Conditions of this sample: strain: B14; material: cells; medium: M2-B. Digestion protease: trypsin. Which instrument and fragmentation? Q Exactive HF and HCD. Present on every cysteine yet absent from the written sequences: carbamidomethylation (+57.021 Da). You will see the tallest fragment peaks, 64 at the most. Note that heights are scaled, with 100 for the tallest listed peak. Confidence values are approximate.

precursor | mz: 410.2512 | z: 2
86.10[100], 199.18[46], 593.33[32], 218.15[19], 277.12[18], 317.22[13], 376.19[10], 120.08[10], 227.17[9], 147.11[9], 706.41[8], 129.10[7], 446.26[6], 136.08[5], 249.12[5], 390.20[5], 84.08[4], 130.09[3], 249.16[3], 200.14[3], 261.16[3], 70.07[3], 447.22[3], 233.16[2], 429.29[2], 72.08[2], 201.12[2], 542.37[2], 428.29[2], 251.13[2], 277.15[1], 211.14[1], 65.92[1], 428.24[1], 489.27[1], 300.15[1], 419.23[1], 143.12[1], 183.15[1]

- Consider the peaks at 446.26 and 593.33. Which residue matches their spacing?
  Delta = 147.07; match: phenylalanine (F) (residue mass 147.07).

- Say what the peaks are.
  * 147.11 = y1
* 218.15 = y2
* 317.22 = y3
* 446.26 = y4
* 593.33 = y5
* 706.41 = y6
* 227.17 = b2
* 129.10 = y1-H2O
* 130.09 = y1-NH3
* 200.14 = y2-H2O
* 201.12 = y2-NH3
* 199.18 = a2
* 233.16 = LF-CO internal
* 249.12 = FE-CO internal
* 261.16 = LF internal
* 277.12 = FE internal
* 300.15 = EVA internal
* 376.19 = FEV internal
* 390.20 = LFE internal
* 489.27 = LFEV internal
* 72.08 = V immonium
* 84.08 = K-NH3 immonium
* 86.10 = L/I immonium
* 120.08 = F immonium

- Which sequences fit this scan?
  LLFEVAK (99%)

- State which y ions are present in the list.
  y1, y2, y3, y4, y5 and y6.

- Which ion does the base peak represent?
  The signal at m/z 86.10 corresponds to L/I immonium, namely the immonium ion of leucine or isoleucine.